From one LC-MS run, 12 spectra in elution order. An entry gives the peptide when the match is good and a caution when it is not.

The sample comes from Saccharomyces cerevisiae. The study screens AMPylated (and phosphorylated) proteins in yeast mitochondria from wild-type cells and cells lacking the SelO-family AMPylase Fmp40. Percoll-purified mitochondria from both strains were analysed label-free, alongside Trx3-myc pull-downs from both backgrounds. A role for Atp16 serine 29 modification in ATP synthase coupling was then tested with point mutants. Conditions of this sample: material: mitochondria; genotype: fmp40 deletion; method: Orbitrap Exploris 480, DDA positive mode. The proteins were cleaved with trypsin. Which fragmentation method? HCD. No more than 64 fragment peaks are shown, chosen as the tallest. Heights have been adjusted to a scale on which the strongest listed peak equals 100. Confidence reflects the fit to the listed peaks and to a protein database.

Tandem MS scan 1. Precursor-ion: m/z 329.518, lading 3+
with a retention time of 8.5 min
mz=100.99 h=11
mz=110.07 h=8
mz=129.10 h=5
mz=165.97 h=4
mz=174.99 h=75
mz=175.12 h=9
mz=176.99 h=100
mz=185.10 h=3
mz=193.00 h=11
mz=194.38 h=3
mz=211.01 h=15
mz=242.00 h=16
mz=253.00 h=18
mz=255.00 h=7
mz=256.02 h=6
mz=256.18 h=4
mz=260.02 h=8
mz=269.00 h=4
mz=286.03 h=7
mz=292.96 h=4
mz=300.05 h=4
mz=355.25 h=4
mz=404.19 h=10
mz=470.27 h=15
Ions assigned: 175.12 is y1 | 256.18 is b2 | 355.25 is b3 | 404.19 is y3 | 470.27 is b4
Peptide candidates:
#1 RVVDINDR [highly likely]
Modifications: none | Chemical formula: C40H71N15O14 | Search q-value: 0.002 | Stretches of unproven order: R1-V2, N6-D7

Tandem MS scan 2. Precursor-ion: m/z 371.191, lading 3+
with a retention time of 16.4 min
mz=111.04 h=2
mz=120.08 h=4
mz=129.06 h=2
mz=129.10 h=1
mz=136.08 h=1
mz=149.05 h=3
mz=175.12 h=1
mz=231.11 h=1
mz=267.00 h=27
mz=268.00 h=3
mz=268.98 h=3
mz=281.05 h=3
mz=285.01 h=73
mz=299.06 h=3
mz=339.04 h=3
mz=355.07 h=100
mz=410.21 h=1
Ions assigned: 120.08 is imm. F | 175.12 is y1 | 410.21 is y6-NH3++
Peptide candidates:
#1 QFQEEFKR [about even]

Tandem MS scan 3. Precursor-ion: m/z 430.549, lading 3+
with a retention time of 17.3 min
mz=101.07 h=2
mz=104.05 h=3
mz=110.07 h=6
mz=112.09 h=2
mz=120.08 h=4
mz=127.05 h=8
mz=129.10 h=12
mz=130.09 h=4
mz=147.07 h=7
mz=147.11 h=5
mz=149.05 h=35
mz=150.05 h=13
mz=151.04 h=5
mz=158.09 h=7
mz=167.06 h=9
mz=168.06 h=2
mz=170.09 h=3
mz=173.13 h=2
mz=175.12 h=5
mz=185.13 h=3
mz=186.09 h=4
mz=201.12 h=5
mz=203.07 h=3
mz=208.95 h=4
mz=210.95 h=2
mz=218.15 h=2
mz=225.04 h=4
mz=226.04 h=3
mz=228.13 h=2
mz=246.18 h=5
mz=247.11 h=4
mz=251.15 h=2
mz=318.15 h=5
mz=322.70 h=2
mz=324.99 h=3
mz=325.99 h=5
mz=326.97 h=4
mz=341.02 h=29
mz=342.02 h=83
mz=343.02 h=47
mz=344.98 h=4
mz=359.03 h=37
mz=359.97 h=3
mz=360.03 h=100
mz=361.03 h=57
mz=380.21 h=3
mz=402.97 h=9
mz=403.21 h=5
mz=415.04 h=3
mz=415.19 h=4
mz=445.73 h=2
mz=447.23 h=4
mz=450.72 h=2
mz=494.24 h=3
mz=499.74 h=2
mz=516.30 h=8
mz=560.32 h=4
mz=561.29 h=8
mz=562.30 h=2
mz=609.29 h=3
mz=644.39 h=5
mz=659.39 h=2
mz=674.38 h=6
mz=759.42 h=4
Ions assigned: 104.05 is imm. M | 112.09 is imm. R-NH3 | 158.09 is y1-NH3 | 175.12 is y1 | 322.70 is y5++ | 380.21 is y6++ | 403.21 is y3 | 445.73 is y7++ | 494.24 is y8-NH3++ | 516.30 is y4 | 644.39 is y5 | 759.42 is y6
Peptide candidates:
#1 GDLNMDKINNR [highly likely]
Modifications: none | Chemical formula: C51H88N18O19S | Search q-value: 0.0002 | Stretches of unproven order: G1-N4

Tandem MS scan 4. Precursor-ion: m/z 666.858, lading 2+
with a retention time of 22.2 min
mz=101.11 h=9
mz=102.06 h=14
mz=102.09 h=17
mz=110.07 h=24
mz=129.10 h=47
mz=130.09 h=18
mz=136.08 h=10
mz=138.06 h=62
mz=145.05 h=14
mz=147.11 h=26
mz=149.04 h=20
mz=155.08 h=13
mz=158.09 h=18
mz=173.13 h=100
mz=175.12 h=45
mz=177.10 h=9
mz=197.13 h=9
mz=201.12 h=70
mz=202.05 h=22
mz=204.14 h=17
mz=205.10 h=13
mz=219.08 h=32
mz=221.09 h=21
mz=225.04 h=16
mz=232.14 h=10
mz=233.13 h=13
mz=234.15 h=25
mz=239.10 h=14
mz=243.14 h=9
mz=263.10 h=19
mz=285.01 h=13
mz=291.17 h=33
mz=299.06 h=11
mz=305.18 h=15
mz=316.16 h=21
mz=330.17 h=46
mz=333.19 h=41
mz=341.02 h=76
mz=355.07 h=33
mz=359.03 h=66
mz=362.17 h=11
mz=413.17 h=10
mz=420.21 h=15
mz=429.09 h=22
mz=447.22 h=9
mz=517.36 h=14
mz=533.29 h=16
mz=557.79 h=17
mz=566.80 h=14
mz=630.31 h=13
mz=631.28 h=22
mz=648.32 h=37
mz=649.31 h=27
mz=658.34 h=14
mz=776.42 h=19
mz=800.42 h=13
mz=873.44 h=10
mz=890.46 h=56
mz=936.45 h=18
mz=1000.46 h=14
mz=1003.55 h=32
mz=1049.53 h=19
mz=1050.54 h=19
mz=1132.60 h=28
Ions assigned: 101.11 is imm. K | 102.06 is imm. E | 129.10 is y1-H2O | 130.09 is y1-NH3 | 147.11 is y1 | 173.13 is a2 | 201.12 is b2 | 204.14 is y2 | 291.17 is y3 | 330.17 is b3 | 420.21 is y4 | 533.29 is y5 | 557.79 is y10-H2O++ | 566.80 is y10++ | 630.31 is y6-H2O | 648.32 is y6 | 658.34 is prec-NH3++ | 776.42 is y7 | 800.42 is b7 | 873.44 is y8-NH3 | 890.46 is y8 | 1003.55 is y9 | 1132.60 is y10
Peptide candidates:
#1 SLEINKDIESGK [almost certain]
Modifications: none | Chemical formula: C56H97N15O22 | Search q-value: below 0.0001 | Stretches of unproven order: S1-L2

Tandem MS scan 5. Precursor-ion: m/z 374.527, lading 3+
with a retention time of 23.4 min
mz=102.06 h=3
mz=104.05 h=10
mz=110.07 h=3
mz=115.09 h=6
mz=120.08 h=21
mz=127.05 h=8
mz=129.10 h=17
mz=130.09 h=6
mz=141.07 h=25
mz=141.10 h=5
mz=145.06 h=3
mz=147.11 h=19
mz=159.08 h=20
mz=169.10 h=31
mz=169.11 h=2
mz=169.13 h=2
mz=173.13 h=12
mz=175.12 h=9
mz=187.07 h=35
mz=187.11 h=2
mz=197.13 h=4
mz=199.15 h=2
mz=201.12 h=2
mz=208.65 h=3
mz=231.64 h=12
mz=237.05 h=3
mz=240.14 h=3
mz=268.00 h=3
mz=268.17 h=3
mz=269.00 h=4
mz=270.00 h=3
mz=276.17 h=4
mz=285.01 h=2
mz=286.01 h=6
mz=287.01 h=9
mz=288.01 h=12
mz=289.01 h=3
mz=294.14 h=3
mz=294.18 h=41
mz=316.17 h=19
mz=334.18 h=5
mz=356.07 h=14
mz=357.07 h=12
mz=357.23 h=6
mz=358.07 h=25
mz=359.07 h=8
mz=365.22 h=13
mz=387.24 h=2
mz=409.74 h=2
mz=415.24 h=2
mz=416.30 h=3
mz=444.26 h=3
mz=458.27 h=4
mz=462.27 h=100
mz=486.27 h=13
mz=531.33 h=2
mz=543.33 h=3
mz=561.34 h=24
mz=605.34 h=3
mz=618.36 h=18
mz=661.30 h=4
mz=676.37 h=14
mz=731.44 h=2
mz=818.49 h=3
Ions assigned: 104.05 is imm. M | 145.06 is a2 | 175.12 is y1 | 208.65 is y3++ | 357.23 is y6-H2O++ | 409.74 is y7++ | 416.30 is y3 | 531.33 is y4 | 618.36 is y5 | 731.44 is y6 | 818.49 is y7
Peptide candidates:
#1 GDMSISDLKR [highly likely]
Modifications: none | Chemical formula: C45H80N14O17S | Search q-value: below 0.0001 | Stretches of unproven order: G1-M3, L8-K9
Likely interfering peptide: ADVPAFK/2 at m/z 374.21, with 147.11 is y1 | 187.07 is b2 | 294.18 is y2 | 365.22 is y3 | 462.27 is y4 | 561.34 is y5 | 676.37 is y6

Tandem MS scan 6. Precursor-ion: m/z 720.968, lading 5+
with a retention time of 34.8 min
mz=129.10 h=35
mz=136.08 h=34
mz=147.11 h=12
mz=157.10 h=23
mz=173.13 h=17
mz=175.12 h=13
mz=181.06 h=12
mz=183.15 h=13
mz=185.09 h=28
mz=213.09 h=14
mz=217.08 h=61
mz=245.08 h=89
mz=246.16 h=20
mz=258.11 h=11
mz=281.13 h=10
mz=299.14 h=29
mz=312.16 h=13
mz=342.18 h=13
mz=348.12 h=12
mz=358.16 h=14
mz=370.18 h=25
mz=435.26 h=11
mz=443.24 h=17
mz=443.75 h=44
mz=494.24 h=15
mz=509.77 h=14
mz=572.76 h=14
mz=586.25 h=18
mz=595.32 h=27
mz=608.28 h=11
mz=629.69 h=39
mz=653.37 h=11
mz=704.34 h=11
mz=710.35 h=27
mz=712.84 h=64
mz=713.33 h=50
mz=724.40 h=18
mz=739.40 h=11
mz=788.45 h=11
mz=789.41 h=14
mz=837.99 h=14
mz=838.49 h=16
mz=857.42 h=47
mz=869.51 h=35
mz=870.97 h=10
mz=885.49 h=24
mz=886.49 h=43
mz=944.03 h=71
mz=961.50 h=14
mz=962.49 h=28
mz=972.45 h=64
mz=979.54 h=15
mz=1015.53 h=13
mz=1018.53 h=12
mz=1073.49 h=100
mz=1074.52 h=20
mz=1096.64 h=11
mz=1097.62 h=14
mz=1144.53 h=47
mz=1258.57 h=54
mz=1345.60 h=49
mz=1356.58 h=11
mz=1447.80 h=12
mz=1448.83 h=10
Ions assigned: 129.10 is y1-H2O | 147.11 is y1 | 217.08 is a2 | 245.08 is b2 | 258.11 is int(DAA) | 312.16 is int(PDV) | 358.16 is b3 | 435.26 is y9++ | 629.69 is y18+++ | 653.37 is y19+++ | 724.40 is y14++ | 788.45 is y15++ | 837.99 is y16++ | 838.49 is y16++ iso1 | 869.51 is y9 | 886.49 is y17-H2O++ | 944.03 is y18++ | 979.54 is y19++ | 1447.80 is y14
Peptide candidates:
#1 DELSLDDQDKNIDAAAPDVKPHDTKPIGEAAAIK [highly likely]
Modifications: none | Chemical formula: C154H250N42O57 | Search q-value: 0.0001 | Stretches of unproven order: D1-E2, S4-A15, P17-D18, P21-K25, P26-I33

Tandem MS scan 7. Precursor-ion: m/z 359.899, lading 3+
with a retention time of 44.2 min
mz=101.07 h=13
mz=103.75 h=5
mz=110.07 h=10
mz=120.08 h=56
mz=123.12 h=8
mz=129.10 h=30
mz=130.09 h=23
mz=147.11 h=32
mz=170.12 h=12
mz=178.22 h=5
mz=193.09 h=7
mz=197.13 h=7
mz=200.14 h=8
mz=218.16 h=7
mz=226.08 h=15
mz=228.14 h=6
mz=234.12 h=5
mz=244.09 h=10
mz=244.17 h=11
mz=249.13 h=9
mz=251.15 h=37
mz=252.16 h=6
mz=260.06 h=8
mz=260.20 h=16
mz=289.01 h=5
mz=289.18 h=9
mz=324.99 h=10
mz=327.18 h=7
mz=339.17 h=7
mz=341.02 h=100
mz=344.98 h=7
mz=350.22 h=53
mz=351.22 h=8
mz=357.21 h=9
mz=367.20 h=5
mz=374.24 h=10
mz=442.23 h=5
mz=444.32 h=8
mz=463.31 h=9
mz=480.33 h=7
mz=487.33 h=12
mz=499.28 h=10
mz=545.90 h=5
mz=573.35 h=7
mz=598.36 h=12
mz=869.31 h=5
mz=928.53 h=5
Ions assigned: 101.07 is imm. Q | 110.07 is imm. H | 129.10 is y1-H2O | 130.09 is y1-NH3 | 147.11 is y1 | 244.17 is y4++ | 251.15 is b2 | 260.20 is y2 | 350.22 is b3 | 357.21 is y3-NH3 | 374.24 is y3 | 463.31 is b4 | 487.33 is y4 | 573.35 is b5-H2O | 598.36 is y5-NH3
Peptide candidates:
#1 LHVLQLNIK [almost certain]
Modifications: none | Chemical formula: C50H88N14O12 | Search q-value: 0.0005 | Stretches of unproven order: L1-H2

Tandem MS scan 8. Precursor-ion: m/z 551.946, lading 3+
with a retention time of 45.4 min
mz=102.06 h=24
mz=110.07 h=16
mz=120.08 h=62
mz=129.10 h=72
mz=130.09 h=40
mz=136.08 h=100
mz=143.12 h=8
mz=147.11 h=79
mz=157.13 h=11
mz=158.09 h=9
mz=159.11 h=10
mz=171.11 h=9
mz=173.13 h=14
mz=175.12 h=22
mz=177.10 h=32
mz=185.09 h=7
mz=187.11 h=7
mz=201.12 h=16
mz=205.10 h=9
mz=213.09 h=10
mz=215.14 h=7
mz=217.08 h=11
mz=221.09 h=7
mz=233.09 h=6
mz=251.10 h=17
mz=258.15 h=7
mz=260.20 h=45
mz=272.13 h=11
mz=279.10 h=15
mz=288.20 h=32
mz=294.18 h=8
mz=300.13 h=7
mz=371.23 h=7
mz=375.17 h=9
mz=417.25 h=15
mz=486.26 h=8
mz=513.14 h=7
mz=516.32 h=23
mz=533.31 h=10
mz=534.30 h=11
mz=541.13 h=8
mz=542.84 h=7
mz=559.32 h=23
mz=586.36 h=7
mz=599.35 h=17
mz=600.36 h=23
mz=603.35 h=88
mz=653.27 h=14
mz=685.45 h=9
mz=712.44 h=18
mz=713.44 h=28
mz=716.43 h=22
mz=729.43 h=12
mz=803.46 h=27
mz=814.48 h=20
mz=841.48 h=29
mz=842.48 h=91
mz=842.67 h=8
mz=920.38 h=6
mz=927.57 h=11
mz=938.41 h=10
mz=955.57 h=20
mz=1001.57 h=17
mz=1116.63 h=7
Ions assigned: 102.06 is imm. E | 136.08 is imm. Y | 158.09 is y1-NH3 | 175.12 is y1 | 251.10 is a2 | 279.10 is b2 | 288.20 is y2 | 375.17 is int(DMK) | 417.25 is y3 | 486.26 is int(PTSLS) | 516.32 is y4 | 603.35 is y5 | 653.27 is b5 | 716.43 is y6 | 803.46 is y7 | 920.38 is b8-H2O | 938.41 is b8 | 1001.57 is y9
Peptide candidates:
#1 YDMKDPTSLSVELR [almost certain]
Modifications: none | Chemical formula: C71H116N18O25S | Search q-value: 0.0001 | Stretches of unproven order: Y1-D2, M3-D5, P6-T7

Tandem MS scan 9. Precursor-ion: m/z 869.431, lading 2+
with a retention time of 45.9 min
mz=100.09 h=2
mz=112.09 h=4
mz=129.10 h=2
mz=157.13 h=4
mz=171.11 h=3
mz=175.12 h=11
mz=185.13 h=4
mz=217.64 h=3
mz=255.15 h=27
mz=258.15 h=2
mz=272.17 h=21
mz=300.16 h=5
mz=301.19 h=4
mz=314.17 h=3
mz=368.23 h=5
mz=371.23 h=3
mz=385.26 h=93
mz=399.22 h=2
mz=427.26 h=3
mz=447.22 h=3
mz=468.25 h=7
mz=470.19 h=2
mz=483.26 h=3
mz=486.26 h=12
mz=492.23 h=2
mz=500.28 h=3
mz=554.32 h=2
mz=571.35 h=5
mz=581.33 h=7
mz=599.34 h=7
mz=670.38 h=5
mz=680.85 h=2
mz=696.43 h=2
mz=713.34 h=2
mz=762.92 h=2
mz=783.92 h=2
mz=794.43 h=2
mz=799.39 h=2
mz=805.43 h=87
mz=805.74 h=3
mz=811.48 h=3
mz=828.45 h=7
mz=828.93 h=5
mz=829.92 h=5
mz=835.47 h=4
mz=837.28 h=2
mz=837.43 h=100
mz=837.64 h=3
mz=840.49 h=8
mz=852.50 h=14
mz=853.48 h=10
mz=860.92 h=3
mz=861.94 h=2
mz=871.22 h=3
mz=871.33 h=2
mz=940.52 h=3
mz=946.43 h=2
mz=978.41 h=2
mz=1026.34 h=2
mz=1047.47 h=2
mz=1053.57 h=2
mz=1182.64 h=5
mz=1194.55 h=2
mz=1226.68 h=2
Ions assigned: 112.09 is imm. R-NH3 | 157.13 is a2 | 175.12 is y1 | 185.13 is b2 | 314.17 is b3 | 427.26 is b4 | 492.23 is y4-CH4SO | 696.43 is b6 | 811.48 is b7 | 837.43 is prec-CH4SO++ | 860.92 is prec-NH3++ | 940.52 is b8 | 1182.64 is b10
Peptide candidates:
#1 AIEILRDEIEM[+15.9949]SM[+15.9949]R [highly likely]
Modifications: oxidation on M11 and oxidation on M13 | Chemical formula: C71H124N20O26S2 | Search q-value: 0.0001 | Stretches of unproven order: A1-I2, L5-R6, I9-E10, M11-M13

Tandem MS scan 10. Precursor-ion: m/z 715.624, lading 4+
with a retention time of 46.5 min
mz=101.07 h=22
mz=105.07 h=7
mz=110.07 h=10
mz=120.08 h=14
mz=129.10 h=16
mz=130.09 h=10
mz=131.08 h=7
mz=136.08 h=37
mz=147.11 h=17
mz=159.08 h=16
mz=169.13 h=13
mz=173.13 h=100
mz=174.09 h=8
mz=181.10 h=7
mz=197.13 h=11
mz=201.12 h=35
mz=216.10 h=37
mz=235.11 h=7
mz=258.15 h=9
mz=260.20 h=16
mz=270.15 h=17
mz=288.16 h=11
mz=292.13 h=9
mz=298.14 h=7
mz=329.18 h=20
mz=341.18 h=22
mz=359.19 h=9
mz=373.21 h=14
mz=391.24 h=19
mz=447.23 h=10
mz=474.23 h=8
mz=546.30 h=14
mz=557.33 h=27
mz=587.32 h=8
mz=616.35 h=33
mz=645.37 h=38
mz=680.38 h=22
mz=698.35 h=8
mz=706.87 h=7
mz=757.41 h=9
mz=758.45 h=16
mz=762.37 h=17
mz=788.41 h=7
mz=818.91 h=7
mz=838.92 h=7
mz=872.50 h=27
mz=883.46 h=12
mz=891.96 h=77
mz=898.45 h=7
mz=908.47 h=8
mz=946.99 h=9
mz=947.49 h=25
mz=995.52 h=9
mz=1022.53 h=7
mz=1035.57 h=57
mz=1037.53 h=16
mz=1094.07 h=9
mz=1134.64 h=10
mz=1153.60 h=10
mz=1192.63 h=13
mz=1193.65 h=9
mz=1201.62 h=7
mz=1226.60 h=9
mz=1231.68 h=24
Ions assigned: 101.07 is imm. Q | 110.07 is imm. H | 129.10 is y1-H2O | 130.09 is y1-NH3 | 131.08 is int(SA-CO) | 136.08 is imm. Y | 147.11 is y1 | 159.08 is int(SA) | 173.13 is a2 | 201.12 is b2 | 216.10 is int(SQ) | 258.15 is int(SAV) | 260.20 is y2 | 270.15 is b3-H2O | 288.16 is b3 | 292.13 is int(YQ) | 298.14 is int(AEP) | 329.18 is int(SQL) | 341.18 is b4-H2O | 359.19 is b4 | 557.33 is y5 | 757.41 is y7 | 883.46 is y16-NH3++ | 891.96 is y16++ | 946.99 is y17-H2O++ | 947.49 is y17-NH3++ | 1022.53 is y9 | 1037.53 is y18++ | 1094.07 is y19++ | 1192.63 is y11 | 1201.62 is y21++
Peptide candidates:
#1 SLSAVSQLYQPENHLGLHQAEPAEIK [almost certain]
Modifications: none | Chemical formula: C126H199N35O41 | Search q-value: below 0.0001 | Stretches of unproven order: S1-L2, S6-Q7, Y9-Q10, P11-L15, G16-L17, H18-Q19, A20-E21, P22-E24

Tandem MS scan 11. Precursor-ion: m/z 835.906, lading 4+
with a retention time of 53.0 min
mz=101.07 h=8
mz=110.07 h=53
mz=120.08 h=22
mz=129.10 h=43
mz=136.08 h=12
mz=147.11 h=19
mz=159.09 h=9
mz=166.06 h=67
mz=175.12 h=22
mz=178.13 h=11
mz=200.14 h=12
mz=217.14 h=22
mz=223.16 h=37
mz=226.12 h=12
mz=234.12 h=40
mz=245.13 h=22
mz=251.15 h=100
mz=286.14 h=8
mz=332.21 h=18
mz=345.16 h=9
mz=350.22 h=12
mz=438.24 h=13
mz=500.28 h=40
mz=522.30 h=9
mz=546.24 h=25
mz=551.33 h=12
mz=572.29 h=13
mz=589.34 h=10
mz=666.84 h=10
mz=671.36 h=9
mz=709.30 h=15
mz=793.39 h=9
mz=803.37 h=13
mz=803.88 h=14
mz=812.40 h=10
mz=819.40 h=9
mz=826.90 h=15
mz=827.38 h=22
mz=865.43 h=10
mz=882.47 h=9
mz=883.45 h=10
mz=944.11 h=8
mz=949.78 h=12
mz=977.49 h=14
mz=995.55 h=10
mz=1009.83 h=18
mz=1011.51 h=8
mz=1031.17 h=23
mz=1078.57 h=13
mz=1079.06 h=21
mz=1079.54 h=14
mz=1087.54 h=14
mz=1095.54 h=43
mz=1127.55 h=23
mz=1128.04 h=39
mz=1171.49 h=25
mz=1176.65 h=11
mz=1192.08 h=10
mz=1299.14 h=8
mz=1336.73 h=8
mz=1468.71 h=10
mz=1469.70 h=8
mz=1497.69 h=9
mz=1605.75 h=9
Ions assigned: 101.07 is imm. Q | 110.07 is imm. H | 120.08 is imm. F | 136.08 is imm. Y | 159.09 is imm. W | 175.12 is y1 | 223.16 is a2 | 251.15 is b2 | 522.30 is y4 | 546.24 is int(PFWD) | 709.30 is int(PFWDY) | 803.37 is y13++ | 1011.51 is y8 | 1087.54 is b8 | 1605.75 is y13
Peptide candidates:
#1 IHPFWDYKPGM[+15.9949]PHLHAQEENNNFSIFR [about even]

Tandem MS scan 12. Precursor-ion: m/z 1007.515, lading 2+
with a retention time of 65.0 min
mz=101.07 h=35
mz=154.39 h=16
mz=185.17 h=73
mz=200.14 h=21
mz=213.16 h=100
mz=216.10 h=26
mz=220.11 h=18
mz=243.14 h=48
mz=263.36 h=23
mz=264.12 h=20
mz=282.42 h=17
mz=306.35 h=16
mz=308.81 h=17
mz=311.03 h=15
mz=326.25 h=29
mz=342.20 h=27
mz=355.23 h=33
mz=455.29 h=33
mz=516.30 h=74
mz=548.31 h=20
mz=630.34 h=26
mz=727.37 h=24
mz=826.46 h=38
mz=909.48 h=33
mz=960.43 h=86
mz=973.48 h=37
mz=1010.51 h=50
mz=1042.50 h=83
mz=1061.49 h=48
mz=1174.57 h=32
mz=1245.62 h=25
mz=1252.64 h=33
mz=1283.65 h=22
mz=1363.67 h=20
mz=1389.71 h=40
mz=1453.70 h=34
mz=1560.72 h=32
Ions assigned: 101.07 is imm. Q | 355.23 is b3 | 960.43 is y9 | 1061.49 is y10 | 1174.57 is y11 | 1560.72 is y14
Peptide candidates:
#1 LLQVWEAITPTEGEGQDK [highly likely]
Modifications: none | Chemical formula: C89H140N22O31 | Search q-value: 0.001 | Stretches of unproven order: L1-Q3, W5-A7, P10-K18